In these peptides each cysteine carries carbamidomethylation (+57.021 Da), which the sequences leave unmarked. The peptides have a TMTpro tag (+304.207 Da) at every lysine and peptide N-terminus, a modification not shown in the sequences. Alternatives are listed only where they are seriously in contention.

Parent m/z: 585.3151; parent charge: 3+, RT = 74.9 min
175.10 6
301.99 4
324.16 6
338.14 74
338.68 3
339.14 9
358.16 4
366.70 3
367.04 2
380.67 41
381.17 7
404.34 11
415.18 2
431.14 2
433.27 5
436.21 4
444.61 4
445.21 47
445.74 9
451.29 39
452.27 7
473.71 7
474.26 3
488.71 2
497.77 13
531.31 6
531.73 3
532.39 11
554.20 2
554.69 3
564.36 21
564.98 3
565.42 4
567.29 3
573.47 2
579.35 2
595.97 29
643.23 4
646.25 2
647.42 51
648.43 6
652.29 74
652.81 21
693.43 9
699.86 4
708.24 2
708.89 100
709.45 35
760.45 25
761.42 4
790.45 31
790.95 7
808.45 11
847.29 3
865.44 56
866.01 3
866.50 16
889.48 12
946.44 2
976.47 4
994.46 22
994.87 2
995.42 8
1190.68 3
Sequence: VQDLEGDELLYR
How sure: secure
Formula: C71[13C]7H125N17[15N]2O26 | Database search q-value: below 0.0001 | Protein match: DNA-directed RNA polymerase subunit beta' (rpoC, A0ABY3WDV2) | Organism: Streptomyces formicae | Order not fixed by the main ion series: none
Fragment matches:
175.10 6 y1
301.99 4 ?
324.16 6 ?
338.14 74 y2
338.68 3 ?
339.14 9 ?
358.16 4 ?
366.70 3 ?
367.04 2 ?
380.67 41 ?
381.17 7 ?
404.34 11 b1
415.18 2 ?
431.14 2 ?
433.27 5 ?
436.21 4 ?
444.61 4 ?
445.21 47 ?
445.74 9 b5^2
451.29 39 y3
452.27 7 y3 13C
473.71 7 b6^2
474.26 3 ?
488.71 2 y8-H2O^2
497.77 13 y8^2
531.31 6 b7^2
531.73 3 ?
532.39 11 b2
554.20 2 y9^2
554.69 3 ?
564.36 21 y4
564.98 3 ?
565.42 4 ?
567.29 3 ?
573.47 2 ?
579.35 2 ?
595.97 29 b8^2
643.23 4 ?
646.25 2 ?
647.42 51 b3
648.43 6 b3 13C
652.29 74 b9^2
652.81 21 ?
693.43 9 y5
699.86 4 b10-H2O^2
708.24 2 ?
708.89 100 b10^2
709.45 35 ?
760.45 25 b4
761.42 4 b4 13C
790.45 31 b11^2
790.95 7 ?
808.45 11 y6
847.29 3 ?
865.44 56 y7
866.01 3 ?
866.50 16 ?
889.48 12 b5
946.44 2 b6
976.47 4 y8-H2O
994.46 22 y8
994.87 2 ?
995.42 8 ?
1190.68 3 b8

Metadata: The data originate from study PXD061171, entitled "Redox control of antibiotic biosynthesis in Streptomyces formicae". The sample analysed here came from Streptomyces formicae. Sample conditions: material: whole-cell biomass; medium: SFM agar; time: 5 days growth. Peptides were produced with trypsin as the protease. Spectra were recorded on Orbitrap Eclipse using CID fragmentation. Fragment m/z values are accurate only to about 0.5.